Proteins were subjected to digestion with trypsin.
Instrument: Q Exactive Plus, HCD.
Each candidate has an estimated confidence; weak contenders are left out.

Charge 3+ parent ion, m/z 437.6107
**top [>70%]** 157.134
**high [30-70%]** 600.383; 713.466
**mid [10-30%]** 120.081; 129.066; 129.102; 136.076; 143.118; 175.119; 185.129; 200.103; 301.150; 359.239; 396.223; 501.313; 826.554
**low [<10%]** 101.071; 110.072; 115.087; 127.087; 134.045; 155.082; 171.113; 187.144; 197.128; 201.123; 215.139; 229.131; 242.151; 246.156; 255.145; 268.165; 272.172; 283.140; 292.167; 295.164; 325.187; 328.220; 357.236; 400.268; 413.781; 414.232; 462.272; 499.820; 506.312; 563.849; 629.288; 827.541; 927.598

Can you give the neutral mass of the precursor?
1309.810 Da, the result of (m/z minus 1.00728) times 3.

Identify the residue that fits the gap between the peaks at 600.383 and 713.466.
Observed difference: 113.083. Matching residue: leucine or isoleucine (L/I). Residue mass: 113.084.

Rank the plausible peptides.
AIGAATLLVTKPR
Est. probability: 99%

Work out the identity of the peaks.
internal-GA-28 at 101.07, internal-GA at 129.07, internal-IG-28 at 143.12, a2 at 157.13, internal-IG at 171.11, y1 at 175.12, b2 at 185.13, internal-TL-28 at 187.14, internal-TL-18 at 197.13, internal-GAA at 200.10, internal-VT at 201.12, internal-TL at 215.14, b3 at 242.15, y2-17 at 255.15, y2 at 272.17, internal-GAAT at 301.15, internal-TLL at 328.22, y6^2+ at 357.24, y3 at 400.27, y7^2+ at 413.78, y9^2+ at 499.82, y4 at 501.31, y11^2+ at 563.85, y5 at 600.38, y6 at 713.47, y7 at 826.55, y8 at 927.60

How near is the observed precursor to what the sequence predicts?
Theory gives m/z 437.6100; the error is then +1.6 ppm.

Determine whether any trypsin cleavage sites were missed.
Count: 0.

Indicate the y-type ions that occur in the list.
y1, y2, y3, y4, y5, y6, y7, y8, y9 and y11.

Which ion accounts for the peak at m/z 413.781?
That's y7^2+ at m/z 413.781, in other words the last 7 residues (LLVTKPR), charge 2+.